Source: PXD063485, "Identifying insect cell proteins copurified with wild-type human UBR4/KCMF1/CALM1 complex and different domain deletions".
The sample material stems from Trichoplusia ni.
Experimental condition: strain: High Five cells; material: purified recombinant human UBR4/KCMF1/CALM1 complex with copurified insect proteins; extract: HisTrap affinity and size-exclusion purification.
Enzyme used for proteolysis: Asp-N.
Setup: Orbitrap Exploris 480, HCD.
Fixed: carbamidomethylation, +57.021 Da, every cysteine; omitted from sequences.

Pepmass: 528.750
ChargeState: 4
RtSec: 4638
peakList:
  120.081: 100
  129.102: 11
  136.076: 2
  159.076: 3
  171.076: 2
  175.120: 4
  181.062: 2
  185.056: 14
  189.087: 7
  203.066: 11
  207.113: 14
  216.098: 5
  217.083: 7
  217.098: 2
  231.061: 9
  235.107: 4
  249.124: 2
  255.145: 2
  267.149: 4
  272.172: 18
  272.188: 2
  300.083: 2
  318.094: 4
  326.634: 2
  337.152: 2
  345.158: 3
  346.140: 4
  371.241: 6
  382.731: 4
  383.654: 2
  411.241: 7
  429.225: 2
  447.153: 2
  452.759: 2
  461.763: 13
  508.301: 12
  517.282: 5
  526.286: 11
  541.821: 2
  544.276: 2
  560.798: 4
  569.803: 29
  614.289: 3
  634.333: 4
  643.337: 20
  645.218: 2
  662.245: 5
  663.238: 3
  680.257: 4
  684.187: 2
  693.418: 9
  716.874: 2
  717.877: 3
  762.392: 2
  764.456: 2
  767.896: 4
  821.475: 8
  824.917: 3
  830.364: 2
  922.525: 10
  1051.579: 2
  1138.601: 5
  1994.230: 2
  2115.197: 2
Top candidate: DDSFNTFFSETGAGKHVPR (confidence 99%)
PTMs: none | Molecular formula: C93H134N26O31 | Theoretical neutral mass: 2110.9708 Da | Share of listed intensity explained: 81% | Observed mass: 2110.971 Da | Order not fixed by the main ion series: F4-T6, G14-K15
Peak annotations: 175.120 -> y1, 272.172 -> y2, 371.241 -> y3, 508.301 -> y4, 693.418 -> y6, 764.456 -> y7, 382.731 -> y7²⁺, 821.475 -> y8, 411.241 -> y8²⁺, 922.525 -> y9, 461.763 -> y9²⁺, 526.286 -> y10²⁺, 1138.601 -> y11, 569.803 -> y11²⁺, 643.337 -> y12²⁺, 429.225 -> y12³⁺, 716.874 -> y13²⁺, 231.061 -> b2, 318.094 -> b3, 680.257 -> b6, 255.145 -> y2-NH3, 452.759 -> y9-H2O²⁺, 517.282 -> y10-H2O²⁺, 560.798 -> y11-H2O²⁺, 634.333 -> y12-H2O²⁺, 300.083 -> b3-H2O, 447.153 -> b4-H2O, 662.245 -> b6-H2O, 203.066 -> a2, 159.076 -> internal TG, 189.087 -> internal SE-CO, 207.113 -> internal SF-CO, 216.098 -> internal NT, 217.083 -> internal SE, 217.098 -> internal SF-H2O, 235.107 -> internal SF, 249.124 -> internal TF, 120.081 -> immonium F